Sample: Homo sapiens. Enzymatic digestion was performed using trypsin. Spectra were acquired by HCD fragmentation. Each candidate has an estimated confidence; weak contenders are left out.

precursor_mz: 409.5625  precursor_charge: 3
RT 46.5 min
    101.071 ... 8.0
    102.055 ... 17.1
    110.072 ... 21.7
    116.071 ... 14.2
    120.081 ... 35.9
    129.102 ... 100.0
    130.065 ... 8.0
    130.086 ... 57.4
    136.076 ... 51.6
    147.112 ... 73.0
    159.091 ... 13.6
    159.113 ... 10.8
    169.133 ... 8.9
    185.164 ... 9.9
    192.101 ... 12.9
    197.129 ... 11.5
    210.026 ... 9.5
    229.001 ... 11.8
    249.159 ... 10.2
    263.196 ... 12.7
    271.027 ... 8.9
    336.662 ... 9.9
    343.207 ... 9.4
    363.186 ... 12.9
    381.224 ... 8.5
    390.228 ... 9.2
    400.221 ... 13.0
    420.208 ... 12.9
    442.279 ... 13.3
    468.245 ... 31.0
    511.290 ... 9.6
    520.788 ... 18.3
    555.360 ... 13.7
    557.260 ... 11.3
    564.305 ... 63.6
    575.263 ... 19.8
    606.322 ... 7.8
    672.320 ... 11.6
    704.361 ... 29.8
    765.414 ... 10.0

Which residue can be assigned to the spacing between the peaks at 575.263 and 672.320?
The spacing comes out at 97.057. That corresponds to proline (P), residue mass 97.053.

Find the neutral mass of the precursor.
1225.666 Da, i.e. (m/z − 1.00728) × 3.

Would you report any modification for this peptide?
No, nothing to report.

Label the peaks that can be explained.
147.112: y1
363.186: y3
575.263: y5
672.320: y6
336.662: y6++
520.788: y9++
564.305: y10++
442.279: b4
555.360: b5
129.102: y1-H2O
130.086: y1-NH3
557.260: y5-H2O
159.113: a2
343.207: internal SVR
102.055: imm E

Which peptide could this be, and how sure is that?
VSVRIPPDSEK
Probability correct: 0.99

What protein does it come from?
Vigilin (HDLBP, Q00341), residues 467 to 477.